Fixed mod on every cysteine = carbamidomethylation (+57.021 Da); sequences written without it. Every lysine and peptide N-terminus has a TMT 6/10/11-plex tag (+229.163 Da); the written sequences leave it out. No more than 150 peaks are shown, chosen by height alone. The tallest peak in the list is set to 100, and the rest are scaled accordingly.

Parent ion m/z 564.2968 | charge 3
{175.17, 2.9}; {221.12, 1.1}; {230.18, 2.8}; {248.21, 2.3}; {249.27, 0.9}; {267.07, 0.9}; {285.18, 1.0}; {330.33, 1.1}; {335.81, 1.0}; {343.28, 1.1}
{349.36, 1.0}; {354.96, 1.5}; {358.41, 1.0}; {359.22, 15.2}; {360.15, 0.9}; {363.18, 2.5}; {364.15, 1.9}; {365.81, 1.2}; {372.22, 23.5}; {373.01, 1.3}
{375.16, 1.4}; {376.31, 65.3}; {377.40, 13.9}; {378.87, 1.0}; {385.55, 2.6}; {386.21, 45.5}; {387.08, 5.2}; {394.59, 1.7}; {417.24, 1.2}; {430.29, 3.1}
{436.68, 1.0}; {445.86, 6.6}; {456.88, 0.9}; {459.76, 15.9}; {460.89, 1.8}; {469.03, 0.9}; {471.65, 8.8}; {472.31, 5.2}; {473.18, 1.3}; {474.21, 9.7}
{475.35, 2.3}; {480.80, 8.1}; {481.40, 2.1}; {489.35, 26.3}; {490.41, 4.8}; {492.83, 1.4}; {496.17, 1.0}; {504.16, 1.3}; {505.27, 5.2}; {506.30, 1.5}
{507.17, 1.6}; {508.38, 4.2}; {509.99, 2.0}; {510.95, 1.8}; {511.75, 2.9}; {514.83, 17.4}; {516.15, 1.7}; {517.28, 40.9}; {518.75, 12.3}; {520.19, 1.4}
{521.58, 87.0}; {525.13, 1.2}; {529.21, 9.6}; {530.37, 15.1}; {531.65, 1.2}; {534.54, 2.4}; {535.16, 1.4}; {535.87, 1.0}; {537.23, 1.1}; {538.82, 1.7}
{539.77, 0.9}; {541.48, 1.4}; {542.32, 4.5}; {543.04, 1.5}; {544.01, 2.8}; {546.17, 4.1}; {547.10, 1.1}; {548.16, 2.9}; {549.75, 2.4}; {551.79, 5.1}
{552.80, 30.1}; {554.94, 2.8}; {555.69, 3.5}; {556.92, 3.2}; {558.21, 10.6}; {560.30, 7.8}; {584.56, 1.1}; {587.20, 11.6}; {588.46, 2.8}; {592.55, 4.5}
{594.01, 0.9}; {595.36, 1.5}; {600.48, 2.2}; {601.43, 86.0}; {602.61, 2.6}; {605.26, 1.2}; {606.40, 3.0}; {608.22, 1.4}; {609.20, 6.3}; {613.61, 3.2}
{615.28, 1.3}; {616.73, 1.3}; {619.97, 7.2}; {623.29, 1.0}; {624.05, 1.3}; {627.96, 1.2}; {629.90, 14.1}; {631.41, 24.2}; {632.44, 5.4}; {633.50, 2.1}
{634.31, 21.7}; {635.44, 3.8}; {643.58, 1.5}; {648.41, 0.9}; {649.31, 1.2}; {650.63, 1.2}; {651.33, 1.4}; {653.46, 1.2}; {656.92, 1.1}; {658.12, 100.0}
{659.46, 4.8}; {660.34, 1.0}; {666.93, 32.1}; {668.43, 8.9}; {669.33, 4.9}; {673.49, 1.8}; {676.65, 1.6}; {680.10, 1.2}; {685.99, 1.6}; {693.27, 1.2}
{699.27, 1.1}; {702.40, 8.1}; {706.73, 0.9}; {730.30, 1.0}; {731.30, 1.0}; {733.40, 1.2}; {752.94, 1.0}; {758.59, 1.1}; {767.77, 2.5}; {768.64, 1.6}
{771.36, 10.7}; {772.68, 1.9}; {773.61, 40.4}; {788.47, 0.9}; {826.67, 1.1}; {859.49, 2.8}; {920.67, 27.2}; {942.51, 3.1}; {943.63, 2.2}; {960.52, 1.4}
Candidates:
1. FQEHFDALDALR | 0.99
Formula: C74[13C]4H116N19[15N]O22 | Theoretical neutral mass: 1689.8678 Da | Error: +0.5 ppm | Explained intensity: 40% | Backbone bonds with an ion: 10 of 11 | Residues whose order the peaks leave open: F1-Q2
Fragment ions: 175.17 y1; 359.22 y3; 360.15 y3+i; 386.21 b4²⁺; 459.76 b5²⁺; 474.21 y4; 475.35 y4+i; 505.27 b2; 506.30 b2+i; 517.28 b6²⁺; 529.21 y9²⁺; 552.80 b7²⁺; 587.20 y5; 606.40 a3; 634.31 b3; 635.44 b3+i; 658.12 y11²⁺ or y6; 666.93 b9²⁺; 702.40 b10²⁺; 771.36 b4; 773.61 y7; 920.67 y8

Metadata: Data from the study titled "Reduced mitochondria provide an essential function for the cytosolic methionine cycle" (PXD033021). Source organism: Paratrimastix pyriformis. Conditions of this sample: material: cells; tmt channels: differential centrifugation subcellular fractions (LOPIT). Protease: trypsin. Acquired on Orbitrap Fusion with CID. Fragment masses are of low resolution, good to about 0.5 m/z.